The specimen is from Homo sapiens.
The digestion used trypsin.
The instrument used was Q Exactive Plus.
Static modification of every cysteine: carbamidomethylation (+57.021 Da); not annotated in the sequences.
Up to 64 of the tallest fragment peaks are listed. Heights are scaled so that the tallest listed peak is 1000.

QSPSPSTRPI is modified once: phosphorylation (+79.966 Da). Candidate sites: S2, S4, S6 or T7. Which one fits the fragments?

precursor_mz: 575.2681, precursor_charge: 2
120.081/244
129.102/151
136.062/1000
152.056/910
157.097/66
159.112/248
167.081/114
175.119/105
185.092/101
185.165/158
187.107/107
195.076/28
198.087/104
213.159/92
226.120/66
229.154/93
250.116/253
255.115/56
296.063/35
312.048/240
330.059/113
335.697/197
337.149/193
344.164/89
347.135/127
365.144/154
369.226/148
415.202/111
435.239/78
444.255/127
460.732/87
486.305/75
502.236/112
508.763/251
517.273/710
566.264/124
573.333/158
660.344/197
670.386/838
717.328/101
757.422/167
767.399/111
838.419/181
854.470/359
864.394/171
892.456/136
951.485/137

The modification is located at S2, i.e. QS(ph)PSPSTRPI. The evidence from b2 at 296.063, y7 at 757.422 and y8 at 854.470 fits S2 and not S4. The signal assigned to y6++ at 335.697, y6 at 670.386 and y8 at 854.470 is compatible with S2 and not with S6. There is a fit between y6++ at 335.697, y6 at 670.386 and y8 at 854.470 and S2, and none between y6++ at 335.697, y6 at 670.386 and y8 at 854.470 and T7.

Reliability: 99%
Peak identities:
ion	m/z
y2	229.154
y4	486.305
y5	573.333
y6	670.386
y6++	335.697
y7	757.422
y8	854.470
b2	296.063
y9-H2O++	502.236
b2-H3PO4	198.087
b9-H3PO4++	460.732
p-H2O++	566.264